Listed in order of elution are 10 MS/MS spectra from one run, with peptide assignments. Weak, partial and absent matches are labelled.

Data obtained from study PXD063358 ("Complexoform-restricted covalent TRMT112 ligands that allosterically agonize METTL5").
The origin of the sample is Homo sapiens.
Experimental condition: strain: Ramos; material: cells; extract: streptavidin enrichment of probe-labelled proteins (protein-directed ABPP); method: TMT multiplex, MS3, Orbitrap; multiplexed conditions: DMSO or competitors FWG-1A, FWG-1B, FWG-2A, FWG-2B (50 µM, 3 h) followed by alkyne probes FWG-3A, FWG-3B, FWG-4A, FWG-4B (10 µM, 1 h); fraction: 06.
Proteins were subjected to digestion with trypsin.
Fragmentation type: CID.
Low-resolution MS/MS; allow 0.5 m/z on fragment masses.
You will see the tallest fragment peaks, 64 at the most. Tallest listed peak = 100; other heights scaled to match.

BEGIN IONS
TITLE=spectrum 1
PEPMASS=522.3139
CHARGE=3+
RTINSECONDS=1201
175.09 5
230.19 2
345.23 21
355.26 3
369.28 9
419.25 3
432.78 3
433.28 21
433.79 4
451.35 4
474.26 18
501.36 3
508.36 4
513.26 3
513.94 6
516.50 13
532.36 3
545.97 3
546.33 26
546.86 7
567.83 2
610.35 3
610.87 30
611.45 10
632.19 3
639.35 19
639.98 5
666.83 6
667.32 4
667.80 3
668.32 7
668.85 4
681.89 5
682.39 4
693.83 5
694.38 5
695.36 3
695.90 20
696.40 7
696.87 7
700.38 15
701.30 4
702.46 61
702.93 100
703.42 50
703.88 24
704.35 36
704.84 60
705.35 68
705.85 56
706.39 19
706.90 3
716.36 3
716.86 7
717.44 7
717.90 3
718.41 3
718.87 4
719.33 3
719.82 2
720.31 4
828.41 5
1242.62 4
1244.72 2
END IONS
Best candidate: [TMTpro]-K[TMTpro]QPEEGLR
Confidence: strong
Elemental formula: C56[13C]14H119N15[15N]4O20
Theoretical neutral mass: 1563.9230 Da
Matched intensity: 24%
Species: Homo sapiens
Order not shown by the fragments: P3-E4
What each peak is: 610.87: b5(2+), 546.33: b4(2+), 433.28: b2(2+), 345.23: y3, 695.90: b7(2+), 639.35: b6(2+), 474.26: y4, 700.38: y6, 516.50: precursor-18(3+), 369.28: b1(2+), 175.09: y1, 828.41: y7, 682.39: y6-18, 701.30: y6 M+1

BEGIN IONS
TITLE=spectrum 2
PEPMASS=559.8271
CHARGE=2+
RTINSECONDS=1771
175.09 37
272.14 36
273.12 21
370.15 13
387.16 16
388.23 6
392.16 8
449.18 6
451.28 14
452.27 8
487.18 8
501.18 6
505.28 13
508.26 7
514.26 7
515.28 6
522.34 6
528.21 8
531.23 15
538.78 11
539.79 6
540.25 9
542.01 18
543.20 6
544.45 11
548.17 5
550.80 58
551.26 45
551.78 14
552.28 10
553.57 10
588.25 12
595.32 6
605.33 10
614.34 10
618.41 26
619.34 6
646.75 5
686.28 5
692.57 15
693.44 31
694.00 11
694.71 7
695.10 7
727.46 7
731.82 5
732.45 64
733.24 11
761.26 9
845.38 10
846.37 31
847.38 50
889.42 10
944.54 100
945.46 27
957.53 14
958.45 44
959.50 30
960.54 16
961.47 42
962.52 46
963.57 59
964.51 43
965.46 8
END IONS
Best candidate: [TMTpro]-SLINPDR
Confidence: weak
What each peak is: 944.54: b6, 732.45: b4, 550.80: precursor-18(2+), 175.09: y1, 272.14: y2-18, 945.46: b6 M+1, 618.41: b3, 387.16: y3, 370.15: y3-17, 505.28: b2, 614.34: y5, 392.16: b1, 487.18: b2-18, 727.46: y6, 619.34: b3 M+1, 501.18: y4, 388.23: y3 M+1

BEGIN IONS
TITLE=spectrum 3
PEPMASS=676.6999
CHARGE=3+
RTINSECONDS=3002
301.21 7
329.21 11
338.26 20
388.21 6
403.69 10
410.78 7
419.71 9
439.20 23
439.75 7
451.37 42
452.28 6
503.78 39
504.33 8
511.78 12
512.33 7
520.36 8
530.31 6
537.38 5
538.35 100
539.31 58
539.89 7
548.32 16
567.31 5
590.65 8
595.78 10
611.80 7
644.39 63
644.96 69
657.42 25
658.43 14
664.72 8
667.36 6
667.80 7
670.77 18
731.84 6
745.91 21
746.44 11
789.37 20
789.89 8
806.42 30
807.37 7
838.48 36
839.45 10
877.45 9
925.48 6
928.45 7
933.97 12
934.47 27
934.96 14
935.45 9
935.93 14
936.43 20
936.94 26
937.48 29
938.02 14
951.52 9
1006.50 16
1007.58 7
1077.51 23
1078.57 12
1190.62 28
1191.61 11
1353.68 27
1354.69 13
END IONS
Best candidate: [TMTpro]-SSFSHRANRDDK[TMTpro]
Confidence: moderate
What each peak is: 451.37: y1, 503.78: b6(2+), 934.47: y5-17, 1077.51: b7, 789.37: b11(2+), 670.77: precursor-18(3+), 548.32: y2-18, 1006.50: b6, 1078.57: b7 M+1, 511.78: y6(2+), 951.52: y5, 1007.58: b6 M+1, 530.31: b7-18(2+), 731.84: b10(2+), 452.28: y1 M+1

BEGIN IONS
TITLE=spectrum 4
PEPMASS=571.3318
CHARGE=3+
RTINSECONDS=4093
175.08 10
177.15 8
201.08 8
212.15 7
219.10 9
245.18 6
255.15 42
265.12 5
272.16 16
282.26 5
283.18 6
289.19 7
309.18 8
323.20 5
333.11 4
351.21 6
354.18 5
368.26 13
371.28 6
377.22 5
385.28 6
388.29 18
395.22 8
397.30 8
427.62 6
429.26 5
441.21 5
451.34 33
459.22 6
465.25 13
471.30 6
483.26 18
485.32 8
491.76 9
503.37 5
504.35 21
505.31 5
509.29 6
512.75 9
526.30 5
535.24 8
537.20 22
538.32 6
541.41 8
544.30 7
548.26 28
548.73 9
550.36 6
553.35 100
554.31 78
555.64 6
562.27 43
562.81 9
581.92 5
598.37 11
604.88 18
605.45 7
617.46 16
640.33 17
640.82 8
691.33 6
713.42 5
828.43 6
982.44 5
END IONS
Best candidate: no peptide assigned

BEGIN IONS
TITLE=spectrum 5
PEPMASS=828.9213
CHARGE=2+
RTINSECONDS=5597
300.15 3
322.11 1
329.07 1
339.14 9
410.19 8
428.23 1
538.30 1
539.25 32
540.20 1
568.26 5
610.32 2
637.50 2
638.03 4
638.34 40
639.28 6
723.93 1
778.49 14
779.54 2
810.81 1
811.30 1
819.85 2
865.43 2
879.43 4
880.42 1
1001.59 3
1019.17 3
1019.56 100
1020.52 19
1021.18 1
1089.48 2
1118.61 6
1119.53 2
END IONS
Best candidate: unassigned

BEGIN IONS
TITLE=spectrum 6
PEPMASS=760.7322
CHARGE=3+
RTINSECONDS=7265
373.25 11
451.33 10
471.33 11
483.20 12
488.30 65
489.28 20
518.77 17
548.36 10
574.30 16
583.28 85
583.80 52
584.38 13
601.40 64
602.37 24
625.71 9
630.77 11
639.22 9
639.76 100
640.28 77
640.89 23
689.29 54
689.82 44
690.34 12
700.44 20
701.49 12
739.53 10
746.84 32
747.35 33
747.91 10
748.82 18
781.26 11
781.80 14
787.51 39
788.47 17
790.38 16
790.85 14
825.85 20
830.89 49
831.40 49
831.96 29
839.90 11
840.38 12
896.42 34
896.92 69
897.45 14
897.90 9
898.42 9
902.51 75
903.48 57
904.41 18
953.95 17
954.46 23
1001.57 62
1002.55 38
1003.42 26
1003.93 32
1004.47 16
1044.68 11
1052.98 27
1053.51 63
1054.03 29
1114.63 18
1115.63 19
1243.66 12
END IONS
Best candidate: no peptide assigned

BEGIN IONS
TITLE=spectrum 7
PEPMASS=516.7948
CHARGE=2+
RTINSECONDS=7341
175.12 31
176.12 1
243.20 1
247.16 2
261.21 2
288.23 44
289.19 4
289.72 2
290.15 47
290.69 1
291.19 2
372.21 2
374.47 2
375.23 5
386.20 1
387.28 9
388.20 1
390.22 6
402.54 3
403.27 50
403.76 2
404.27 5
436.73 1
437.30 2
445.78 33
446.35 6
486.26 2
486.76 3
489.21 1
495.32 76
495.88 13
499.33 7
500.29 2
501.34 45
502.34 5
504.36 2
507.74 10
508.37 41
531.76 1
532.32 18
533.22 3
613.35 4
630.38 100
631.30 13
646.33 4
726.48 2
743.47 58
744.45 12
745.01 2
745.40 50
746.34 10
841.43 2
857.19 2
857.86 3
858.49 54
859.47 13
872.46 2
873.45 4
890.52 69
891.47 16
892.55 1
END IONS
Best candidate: unidentified

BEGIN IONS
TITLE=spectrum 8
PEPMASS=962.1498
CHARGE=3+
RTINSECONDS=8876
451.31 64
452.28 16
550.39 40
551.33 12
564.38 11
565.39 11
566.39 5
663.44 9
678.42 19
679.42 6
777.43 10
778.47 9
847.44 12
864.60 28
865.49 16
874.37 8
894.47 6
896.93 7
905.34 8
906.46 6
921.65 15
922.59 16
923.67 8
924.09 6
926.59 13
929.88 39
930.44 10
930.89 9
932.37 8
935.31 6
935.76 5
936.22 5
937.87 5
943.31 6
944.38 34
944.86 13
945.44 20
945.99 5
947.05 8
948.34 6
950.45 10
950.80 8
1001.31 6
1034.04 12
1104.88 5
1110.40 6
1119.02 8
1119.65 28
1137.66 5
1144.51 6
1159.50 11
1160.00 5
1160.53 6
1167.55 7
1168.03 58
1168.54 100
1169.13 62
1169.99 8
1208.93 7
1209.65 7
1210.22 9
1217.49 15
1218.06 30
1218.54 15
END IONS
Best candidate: unassigned

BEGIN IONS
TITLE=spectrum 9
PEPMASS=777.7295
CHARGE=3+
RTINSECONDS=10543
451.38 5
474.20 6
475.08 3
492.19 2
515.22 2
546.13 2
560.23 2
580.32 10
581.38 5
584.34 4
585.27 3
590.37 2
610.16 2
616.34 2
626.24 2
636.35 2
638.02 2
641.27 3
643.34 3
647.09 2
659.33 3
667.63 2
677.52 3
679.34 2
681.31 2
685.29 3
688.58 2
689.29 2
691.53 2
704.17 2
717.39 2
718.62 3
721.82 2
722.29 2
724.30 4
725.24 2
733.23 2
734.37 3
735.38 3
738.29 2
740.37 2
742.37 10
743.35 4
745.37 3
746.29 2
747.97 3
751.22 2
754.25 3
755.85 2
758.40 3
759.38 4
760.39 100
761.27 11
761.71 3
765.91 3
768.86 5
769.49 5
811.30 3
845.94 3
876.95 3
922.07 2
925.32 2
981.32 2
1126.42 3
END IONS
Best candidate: no peptide assigned

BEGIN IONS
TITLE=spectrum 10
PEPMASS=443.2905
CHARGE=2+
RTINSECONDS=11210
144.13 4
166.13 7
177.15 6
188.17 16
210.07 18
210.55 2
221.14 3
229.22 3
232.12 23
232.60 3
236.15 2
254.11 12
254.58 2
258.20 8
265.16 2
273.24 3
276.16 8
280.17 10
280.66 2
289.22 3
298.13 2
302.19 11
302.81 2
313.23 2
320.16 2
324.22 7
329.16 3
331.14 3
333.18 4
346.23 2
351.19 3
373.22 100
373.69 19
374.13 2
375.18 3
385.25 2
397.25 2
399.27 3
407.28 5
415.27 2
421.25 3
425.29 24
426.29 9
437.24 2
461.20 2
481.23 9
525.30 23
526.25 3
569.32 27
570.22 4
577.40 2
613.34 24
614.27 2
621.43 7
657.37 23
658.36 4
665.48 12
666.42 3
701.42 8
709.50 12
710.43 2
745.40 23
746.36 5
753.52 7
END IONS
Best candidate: none found